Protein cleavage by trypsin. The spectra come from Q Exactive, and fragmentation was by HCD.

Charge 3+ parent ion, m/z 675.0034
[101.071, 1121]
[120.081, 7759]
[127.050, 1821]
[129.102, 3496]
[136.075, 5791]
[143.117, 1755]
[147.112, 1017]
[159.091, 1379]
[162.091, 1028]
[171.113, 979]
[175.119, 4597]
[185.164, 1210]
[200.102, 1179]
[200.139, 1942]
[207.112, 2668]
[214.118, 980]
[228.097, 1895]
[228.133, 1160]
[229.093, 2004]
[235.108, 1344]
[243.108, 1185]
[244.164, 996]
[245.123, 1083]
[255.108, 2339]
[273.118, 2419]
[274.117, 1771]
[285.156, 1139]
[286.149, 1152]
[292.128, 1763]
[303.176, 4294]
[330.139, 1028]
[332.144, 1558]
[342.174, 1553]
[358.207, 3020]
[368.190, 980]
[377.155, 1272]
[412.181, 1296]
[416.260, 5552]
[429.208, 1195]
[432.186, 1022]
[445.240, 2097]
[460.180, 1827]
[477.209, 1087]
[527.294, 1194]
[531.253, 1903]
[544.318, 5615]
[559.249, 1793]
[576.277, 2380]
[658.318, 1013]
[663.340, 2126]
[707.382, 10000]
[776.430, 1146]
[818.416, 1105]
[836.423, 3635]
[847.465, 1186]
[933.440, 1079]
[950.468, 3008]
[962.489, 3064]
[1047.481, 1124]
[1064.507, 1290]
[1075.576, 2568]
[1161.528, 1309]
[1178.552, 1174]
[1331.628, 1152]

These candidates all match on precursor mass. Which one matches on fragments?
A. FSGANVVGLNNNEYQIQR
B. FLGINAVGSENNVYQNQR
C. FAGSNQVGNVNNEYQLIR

Candidate A, FSGANVVGLNNNEYQIQR. Count the b and y ions that match: 13 for A, 2 for B and 2 for C.

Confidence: secure
Fragment assignments: 707.38 (y5), 120.08 (imm F), 136.08 (imm Y), 544.32 (y4), 416.26 (y3), 175.12 (y1), 303.18 (y2), 836.42 (y6), 950.47 (y7), 207.11 (a2), 576.28 (b6), 229.09 (internal NN), 200.14 (internal LN-CO), 460.18 (b5-NH3), 559.25 (b6-NH3), 274.12 (b3-H2O), 292.13 (b3), 143.12 (internal GL-CO), 342.17 (internal LNN), 235.11 (b2), 1161.53 (y9-NH3), 1064.51 (y8), 527.29 (y4-NH3), 243.11 (internal GAN), 1178.55 (y9), 228.13 (internal LN), 286.15 (y2-NH3), 1331.63 (y11-NH3), 285.16 (internal ANV), 1047.48 (y8-NH3), 101.07 (imm Q), 818.42 (y6-H2O), 477.21 (b5), 933.44 (y7-NH3), 330.14 (internal SGAN), 658.32 (b7-NH3), 214.12 (internal NV), 171.11 (internal GL)